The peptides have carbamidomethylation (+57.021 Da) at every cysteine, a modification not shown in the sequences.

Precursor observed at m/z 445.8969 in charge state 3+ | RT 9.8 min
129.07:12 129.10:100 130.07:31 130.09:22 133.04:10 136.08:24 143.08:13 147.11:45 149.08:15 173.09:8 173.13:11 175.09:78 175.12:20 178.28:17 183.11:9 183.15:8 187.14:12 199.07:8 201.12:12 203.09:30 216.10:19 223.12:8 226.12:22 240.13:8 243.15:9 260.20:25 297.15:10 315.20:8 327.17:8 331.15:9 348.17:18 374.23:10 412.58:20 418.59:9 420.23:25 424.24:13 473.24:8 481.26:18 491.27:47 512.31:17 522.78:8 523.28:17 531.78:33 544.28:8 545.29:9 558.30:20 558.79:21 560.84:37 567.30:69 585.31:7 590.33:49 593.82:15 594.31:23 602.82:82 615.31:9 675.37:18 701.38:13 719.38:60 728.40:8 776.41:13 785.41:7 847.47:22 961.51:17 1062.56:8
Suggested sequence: MAATNKEVACLK - 0.99
Chemical formula: C55H98N16O18S2 | Precursor mass error: +0.2 ppm | Bond coverage: 11 of 11 | Species: Mus musculus | Stretches of unproven order: none
Peaks accounted for:
129.07 12 n/a
129.10 100 y(1)-H2O
130.07 31 n/a
130.09 22 y(1)-NH3
133.04 10 C(cam) immonium
136.08 24 n/a
143.08 13 int AA
147.11 45 y(1)
149.08 15 n/a
173.09 8 int AT
173.13 11 n/a
175.09 78 a(2)
175.12 20 n/a
178.28 17 n/a
183.11 9 n/a
183.15 8 n/a
187.14 12 n/a
199.07 8 n/a
201.12 12 n/a
203.09 30 b(2)
216.10 19 int TN
223.12 8 n/a
226.12 22 n/a
240.13 8 n/a
243.15 9 int NK
260.20 25 y(2)
297.15 10 n/a
315.20 8 n/a
327.17 8 n/a
331.15 9 int VAC
348.17 18 n/a
374.23 10 n/a
412.58 20 n/a
418.59 9 n/a
420.23 25 y(3)
424.24 13 y(7)^2
473.24 8 n/a
481.26 18 y(8)^2
491.27 47 y(4)
512.31 17 n/a
522.78 8 y(9)-H2O^2
523.28 17 n/a
531.78 33 y(9)^2
544.28 8 n/a
545.29 9 n/a
558.30 20 y(10)-H2O^2
558.79 21 y(10)-NH3^2
560.84 37 n/a
567.30 69 y(10)^2
585.31 7 n/a
590.33 49 y(5)
593.82 15 y(11)-H2O^2
594.31 23 y(11)-NH3^2
602.82 82 y(11)^2
615.31 9 n/a
675.37 18 n/a
701.38 13 n/a
719.38 60 y(6)
728.40 8 n/a
776.41 13 n/a
785.41 7 n/a
847.47 22 y(7)
961.51 17 y(8)
1062.56 8 y(9)

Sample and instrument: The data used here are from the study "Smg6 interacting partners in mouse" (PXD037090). The sample was taken from Mus musculus. Experimental condition: material: chromatoid body from testis; genotype: control (Smg6 floxed, Ngn3-Cre negative); extract: DDX4 immunoprecipitation (chromatoid body isolation). The proteins were cleaved with trypsin. The measurements used LTQ Orbitrap Elite as the mass spectrometer and HCD for fragmentation.